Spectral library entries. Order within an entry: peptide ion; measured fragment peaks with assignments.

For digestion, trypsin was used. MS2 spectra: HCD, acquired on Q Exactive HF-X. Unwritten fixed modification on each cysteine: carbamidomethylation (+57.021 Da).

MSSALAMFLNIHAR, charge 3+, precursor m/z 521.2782
104.0545(46) [Imm-M]
110.0731(11) [Imm-H]
120.0825(32) [Imm-F]
146.0653(21)
157.1356(7) [AL-CO internal]
159.0785(6) [SA internal]
166.0883(16)
175.1209(8) [y1]
185.1307(11) [AL internal]
191.0872(25) [a2]
215.1418(35)
219.0827(13) [b2]
225.1262(10)
228.1007(14) [SSA-H2O internal]
233.1679(6)
243.1370(100)
245.1893(6)
246.1119(11) [SSA internal]
246.1583(10) [y2]
272.1638(13) [SAL internal]
276.1701(16)
277.1565(9)
279.1738(79)
288.1045(10) [b3-H2O]
297.0754(9)
310.2157(6)
338.2117(10)
343.2015(7) [SALA internal]
356.2226(15)
383.2201(18) [y3]
435.7558(8) [y7 2+]
496.3051(10) [y4]
501.2778(9) [y8 2+]
536.7964(9) [y9 2+]
593.3313(6)
610.3495(32) [y5]
723.4349(30) [y6]
870.5049(37) [y7]
1001.5453(28) [y8]
1072.5861(23) [y9]
ID confidence: near certain, 99%

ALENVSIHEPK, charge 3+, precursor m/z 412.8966
101.0727(12)
110.0731(15) [Imm-H]
119.0833(27)
129.1041(34) [y1-H2O]
130.0883(10) [y1-NH3]
147.1149(20) [y1]
157.1357(50) [a2]
173.1309(100)
175.1214(8)
185.1310(12) [b2]
185.1674(36)
187.1466(10)
195.0781(9)
201.1261(21)
213.1627(20)
218.1529(18)
226.0856(8)
230.1166(10)
244.0963(13)
244.1688(21) [y2]
284.2009(9)
342.6793(33)
373.1870(20)
375.2402(12)
378.1984(15)
463.2532(19)
467.2309(9) [SIHE internal]
504.3259(8)
510.2733(8) [y4]
517.7745(9) [y9-H2O 2+]
519.7950(19)
547.2911(26)
593.3362(9)
594.3408(27)
684.3517(16)
705.3748(16)
710.3924(17) [y6]
722.4012(9)
755.3887(10)
826.4269(25)
ID confidence: near certain, 99%